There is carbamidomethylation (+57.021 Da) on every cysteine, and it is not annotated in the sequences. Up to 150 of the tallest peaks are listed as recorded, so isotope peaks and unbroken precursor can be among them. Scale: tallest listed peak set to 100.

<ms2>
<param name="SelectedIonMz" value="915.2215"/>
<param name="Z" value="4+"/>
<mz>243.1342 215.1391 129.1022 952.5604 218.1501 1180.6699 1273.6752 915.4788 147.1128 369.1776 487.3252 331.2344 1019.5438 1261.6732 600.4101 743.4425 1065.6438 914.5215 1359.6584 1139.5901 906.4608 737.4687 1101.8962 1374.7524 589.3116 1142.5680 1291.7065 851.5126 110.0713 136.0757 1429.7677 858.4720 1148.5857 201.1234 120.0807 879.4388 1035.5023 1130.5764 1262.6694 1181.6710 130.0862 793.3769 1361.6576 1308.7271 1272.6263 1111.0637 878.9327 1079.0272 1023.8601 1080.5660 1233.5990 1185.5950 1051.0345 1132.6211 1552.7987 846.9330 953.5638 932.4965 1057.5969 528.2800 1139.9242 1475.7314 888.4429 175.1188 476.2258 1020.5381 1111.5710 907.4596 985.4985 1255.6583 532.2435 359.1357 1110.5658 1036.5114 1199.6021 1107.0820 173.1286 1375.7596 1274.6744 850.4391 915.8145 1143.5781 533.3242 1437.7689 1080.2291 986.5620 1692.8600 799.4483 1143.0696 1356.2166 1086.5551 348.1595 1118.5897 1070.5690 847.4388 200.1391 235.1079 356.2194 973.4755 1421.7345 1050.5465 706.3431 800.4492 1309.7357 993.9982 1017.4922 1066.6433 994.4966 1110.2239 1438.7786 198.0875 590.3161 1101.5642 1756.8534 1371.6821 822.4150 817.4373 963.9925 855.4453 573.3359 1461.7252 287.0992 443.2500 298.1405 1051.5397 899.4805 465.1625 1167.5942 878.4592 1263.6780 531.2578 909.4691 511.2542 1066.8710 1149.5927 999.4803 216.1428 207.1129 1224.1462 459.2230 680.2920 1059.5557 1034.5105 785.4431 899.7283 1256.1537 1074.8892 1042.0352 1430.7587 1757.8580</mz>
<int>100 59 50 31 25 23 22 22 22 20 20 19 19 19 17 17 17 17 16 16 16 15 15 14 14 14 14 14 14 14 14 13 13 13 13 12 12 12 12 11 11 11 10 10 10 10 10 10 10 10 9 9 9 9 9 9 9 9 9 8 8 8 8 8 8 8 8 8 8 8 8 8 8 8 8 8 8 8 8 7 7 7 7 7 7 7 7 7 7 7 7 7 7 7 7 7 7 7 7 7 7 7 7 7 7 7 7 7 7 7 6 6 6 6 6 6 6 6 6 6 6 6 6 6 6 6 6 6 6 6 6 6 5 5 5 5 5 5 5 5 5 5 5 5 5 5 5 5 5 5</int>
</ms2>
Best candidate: IEISFDDKSILIKDNGIGM[+15.9949]DEQDLTNHLGVIAK
Match confidence: 0.99
Molecular formula: C159H261N41O55S; Explained intensity: 54%; Bonds covered: 22 of 32; Order not shown by the fragments: I1-E2, F5-S9, K13-N15, G16-I17, G18-M19, G29-V30
Labelled peaks: 110.0713: imm(H), 120.0807: imm(F), 129.1022: y1-H2O, 130.0862: y1-NH3, 147.1128: y1, 200.1391: y2-H2O, 201.1234: y2-NH3, 207.1129: internal-SF-CO, 215.1391: a2, 216.1428: a2 13C, 218.1501: y2, 235.1079: internal-SF, 243.1342: b2, 287.0992: internal-DNG, 331.2344: y3, 356.2194: b3, 443.2500: b4, 465.1625: internal-SFDD, 487.3252: y5, 533.3242: y10^2, 600.4101: y6, 737.4687: y7, 846.9330: y16-CH4SO^2, 847.4388: y16-CH4SO^2 13C, 851.5126: y8, 878.9327: y16^2, 879.4388: y16^2 13C, 952.5604: y9, 953.5638: y9 13C, 963.9925: y18^2, 1017.4922: b9-H2O, 1035.5023: b9, 1036.5114: b9 13C, 1065.6438: y10, 1066.6433: y10 13C, 1101.5642: y30^3, 1101.8962: y30^3 13C, 1110.5658: y21-CH4SO^2, 1111.0637: y21-CH4SO^2 13C, 1111.5710: y21-CH4SO^2 13C2, 1130.5764: b10-H2O, 1142.5680: y21^2, 1143.0696: y21^2 13C, 1143.5781: y21^2 13C2, 1148.5857: b10, 1149.5927: b10 13C, 1180.6699: y11, 1181.6710: y11 13C, 1255.6583: y23^2, 1256.1537: y23^2 13C, 1261.6732: b11, 1262.6694: b11 13C, 1263.6780: b11 13C2, 1291.7065: y12-NH3, 1308.7271: y12, 1309.7357: y12 13C, 1374.7524: b12, 1375.7596: b12 13C, 1437.7689: y13, 1438.7786: y13 13C, 1552.7987: y14, 1692.8600: y16-CH4SO, 1756.8534: y16, 1757.8580: y16 13C

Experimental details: The sample is from Borreliella burgdorferi. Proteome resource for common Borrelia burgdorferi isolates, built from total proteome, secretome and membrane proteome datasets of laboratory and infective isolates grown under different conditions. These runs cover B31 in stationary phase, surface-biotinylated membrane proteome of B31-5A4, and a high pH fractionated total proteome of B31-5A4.